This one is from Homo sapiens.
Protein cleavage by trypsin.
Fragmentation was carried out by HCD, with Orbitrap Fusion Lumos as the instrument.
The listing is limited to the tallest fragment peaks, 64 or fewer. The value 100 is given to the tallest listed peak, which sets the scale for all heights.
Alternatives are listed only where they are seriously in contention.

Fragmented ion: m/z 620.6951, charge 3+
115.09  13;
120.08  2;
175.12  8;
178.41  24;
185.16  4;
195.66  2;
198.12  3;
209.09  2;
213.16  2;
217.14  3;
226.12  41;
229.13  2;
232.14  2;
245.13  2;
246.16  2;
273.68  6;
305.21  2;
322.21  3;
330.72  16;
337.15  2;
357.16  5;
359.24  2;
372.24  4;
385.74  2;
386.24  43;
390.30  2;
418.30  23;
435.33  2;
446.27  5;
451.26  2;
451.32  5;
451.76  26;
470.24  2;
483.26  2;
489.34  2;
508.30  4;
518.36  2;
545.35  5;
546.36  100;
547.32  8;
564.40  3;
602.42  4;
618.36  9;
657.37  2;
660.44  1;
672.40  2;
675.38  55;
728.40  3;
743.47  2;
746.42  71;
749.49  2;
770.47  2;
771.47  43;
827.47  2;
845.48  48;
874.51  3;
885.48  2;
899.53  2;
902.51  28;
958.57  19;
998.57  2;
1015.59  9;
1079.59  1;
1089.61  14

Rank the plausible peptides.
1. (+304.21)-IQPQMLVAGATSIAR [99%]

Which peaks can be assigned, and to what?
y1 +R 175.12 | y2 +A 246.16 | y3 +I 359.24 | y4 +S 446.27 | y5 +T 547.32 | y6 +A 618.36 | y7 +G 675.38 | y8 +A 746.42 | y9 +V 845.48 | y10 +L 958.57 | y11 +M 1089.61 | b1 +(+304.21)-I 418.30 | b2 +Q 546.36 | b4 +PQ 771.47 | b5 +M 902.51 | b6 +L 1015.59 | y2-NH3 229.13 | y7-H2O 657.37 | y8-H2O 728.40 | y9-H2O 827.47 | b5-NH3 885.48 | b6-NH3 998.57 | a1 390.30 | a2 518.36 | a4 743.47 | a5 874.51 | internal-LV-CO 185.16 | internal-QP-CO 198.12 | internal-LV 213.16 | internal-ML-CO 217.14 | internal-QP 226.12 | internal-ML 245.13 | internal-PQM 357.16 | internal-PQML 470.24 | intact tag 305.21

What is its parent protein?
Vinculin (VCL, P18206), residues 744 to 758.